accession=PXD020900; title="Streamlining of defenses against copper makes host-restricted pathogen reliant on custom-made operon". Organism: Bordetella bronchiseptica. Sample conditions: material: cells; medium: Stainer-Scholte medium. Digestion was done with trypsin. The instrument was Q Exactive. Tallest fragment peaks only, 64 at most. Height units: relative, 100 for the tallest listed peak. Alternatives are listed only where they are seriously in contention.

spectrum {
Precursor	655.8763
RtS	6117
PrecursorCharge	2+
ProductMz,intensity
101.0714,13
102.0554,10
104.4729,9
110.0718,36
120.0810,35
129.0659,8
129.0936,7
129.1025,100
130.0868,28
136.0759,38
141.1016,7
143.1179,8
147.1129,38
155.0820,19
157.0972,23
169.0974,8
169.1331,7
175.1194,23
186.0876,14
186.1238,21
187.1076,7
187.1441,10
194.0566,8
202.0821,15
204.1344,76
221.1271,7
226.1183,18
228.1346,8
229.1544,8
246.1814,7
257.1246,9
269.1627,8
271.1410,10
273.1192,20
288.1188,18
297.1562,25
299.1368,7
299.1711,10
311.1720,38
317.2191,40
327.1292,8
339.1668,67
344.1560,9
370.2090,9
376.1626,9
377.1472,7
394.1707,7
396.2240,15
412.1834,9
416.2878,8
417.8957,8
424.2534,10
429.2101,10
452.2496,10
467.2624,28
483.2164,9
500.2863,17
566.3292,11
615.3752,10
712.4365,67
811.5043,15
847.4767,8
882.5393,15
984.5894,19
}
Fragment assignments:
147.11,y(1) +K
246.18,y(2) +V
317.22,y(3) +A
416.29,y(4) +V
712.44,y(8)
811.50,y(9) +V
882.54,y(10) +A
157.10,b(2) +GV
429.21,b(5) +SNA
130.09,y(1)-17
229.15,y(2)-17
226.12,b(3)-18
412.18,b(5)-17
483.22,b(6)-17
129.10,a(2)
228.13,int(GAV)
257.12,int(NAA)
273.12,int(SNA)
297.16,int(PAGA)
299.17,int(AGAV)
344.16,int(SNAA)
396.22,int(PAGAV)
467.26,int(PAGAVA)
Proposed sequence: GVSNAAVPAGAVAVK, firm
Modifications: none; Chemical formula: C57H99N17O18; Calculated mass: 1309.7354 Da; Share of listed intensity explained: 44%; Cleavages seen: 8 of 14; From protein: Aminotransferase, class III (L490_0620, A0ABR4RNH0); Location: 284-298; Species: Bordetella bronchiseptica; Measured neutral mass: 1309.738 Da; Order not fixed by the main ion series: G1-V2, S3-A5, P8-A11